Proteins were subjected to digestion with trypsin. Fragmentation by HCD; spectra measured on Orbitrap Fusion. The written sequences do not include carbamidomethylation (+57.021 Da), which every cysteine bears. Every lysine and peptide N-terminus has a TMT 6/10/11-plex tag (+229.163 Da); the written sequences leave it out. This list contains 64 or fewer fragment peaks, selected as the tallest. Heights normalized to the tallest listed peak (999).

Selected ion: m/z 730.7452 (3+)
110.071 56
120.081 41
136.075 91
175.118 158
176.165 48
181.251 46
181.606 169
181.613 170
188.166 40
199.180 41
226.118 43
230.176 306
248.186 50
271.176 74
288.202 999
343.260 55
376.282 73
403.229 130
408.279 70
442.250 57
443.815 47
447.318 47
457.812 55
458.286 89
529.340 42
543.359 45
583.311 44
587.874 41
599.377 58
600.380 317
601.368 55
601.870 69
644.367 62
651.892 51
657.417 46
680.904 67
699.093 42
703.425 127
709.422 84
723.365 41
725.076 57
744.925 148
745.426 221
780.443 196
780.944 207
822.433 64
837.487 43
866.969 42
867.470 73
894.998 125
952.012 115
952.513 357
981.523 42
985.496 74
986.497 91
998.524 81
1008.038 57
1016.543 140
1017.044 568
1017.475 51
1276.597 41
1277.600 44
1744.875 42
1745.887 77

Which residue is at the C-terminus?
It is arginine (R).

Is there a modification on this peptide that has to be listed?
The answer is no.

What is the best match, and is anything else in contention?
LDKVTGETGEAIDDLR
How sure: almost certain, 99%

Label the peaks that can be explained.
[(175.118, "y1+"), (271.176, "y2-NH3+"), (288.202, "y2+"), (343.260, "b1+"), (403.229, "y3+"), (408.279, "b3++"), (457.812, "b4++"), (458.286, "b2+"), (601.368, "b7++"), (601.870, "b7++ isotope"), (651.892, "b8++"), (725.076, "parent-NH3+++"), (744.925, "b10++"), (745.426, "b10++ isotope"), (780.443, "b11++"), (780.944, "b11++ isotope"), (866.969, "y14++"), (867.470, "y14++ isotope"), (952.012, "b14++"), (1276.597, "y12+"), (1277.600, "y12+ isotope")]

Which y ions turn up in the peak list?
y1, y2, y3, y12 and y14.

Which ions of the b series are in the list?
b1, b2, b3, b4, b7, b8, b10, b11 and b14.

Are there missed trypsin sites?
1 found, after K3.

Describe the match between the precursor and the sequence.
Against the calculated m/z of 730.7388, the error is +8.8 ppm.